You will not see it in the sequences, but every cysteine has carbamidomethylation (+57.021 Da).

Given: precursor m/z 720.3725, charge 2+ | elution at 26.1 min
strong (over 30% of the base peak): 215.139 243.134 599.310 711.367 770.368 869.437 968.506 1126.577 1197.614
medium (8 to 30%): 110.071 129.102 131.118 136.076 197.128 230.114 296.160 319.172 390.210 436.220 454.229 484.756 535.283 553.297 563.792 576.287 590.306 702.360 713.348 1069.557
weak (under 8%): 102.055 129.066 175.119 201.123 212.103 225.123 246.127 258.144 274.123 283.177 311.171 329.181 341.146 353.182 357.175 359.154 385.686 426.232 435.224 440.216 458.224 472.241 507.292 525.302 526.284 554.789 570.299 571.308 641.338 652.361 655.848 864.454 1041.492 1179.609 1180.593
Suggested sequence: EIAGTVVGHWAGSR, confident
Calculated monoisotopic mass: 1438.7317 Da | Share of listed intensity explained: 87% | Cleavages seen: 12 of 13 | Neutral mass: 1438.730 Da | Order taken from the database: G12-S13
Interpreted peaks:
* 102.055 = a_1
* 110.071 = immonium H
* 129.066 = int. AG
* 175.119 = y_1
* 201.123 = int. TV
* 212.103 = int. AGT-H2O
* 215.139 = a_2
* 225.123 = b_2-H2O
* 230.114 = int. AGT
* 243.134 = b_2
* 258.144 = int. GTV
* 296.160 = b_3-H2O
* 319.172 = y_3
* 329.181 = int. AGTV
* 353.182 = b_4-H2O
* 385.686 = y_7²⁺
* 390.210 = y_4
* 435.224 = y_8²⁺
* 454.229 = b_5-H2O
* 472.241 = b_5
* 484.756 = y_9²⁺
* 535.283 = y_10²⁺
* 553.297 = b_6-H2O
* 554.789 = y_11-H2O²⁺
* 563.792 = y_11²⁺
* 571.308 = b_6
* 576.287 = y_5
* 590.306 = y_12-H2O²⁺
* 599.310 = y_12²⁺
* 652.361 = b_7-H2O
* 655.848 = y_13²⁺
* 711.367 = parent-H2O²⁺
* 713.348 = y_6
* 770.368 = y_7
* 864.454 = b_9
* 869.437 = y_8
* 968.506 = y_9
* 1069.557 = y_10
* 1126.577 = y_11
* 1179.609 = y_12-H2O
* 1180.593 = y_12-NH3
* 1197.614 = y_12

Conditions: This one is from Homo sapiens. The sample: run type: fraction series; strain: Hep3B; material: cells; health: hepatocellular carcinoma; method: Q Exactive, data-dependent LC-MS/MS; fraction: fraction 10. Precursors were fragmented using HCD.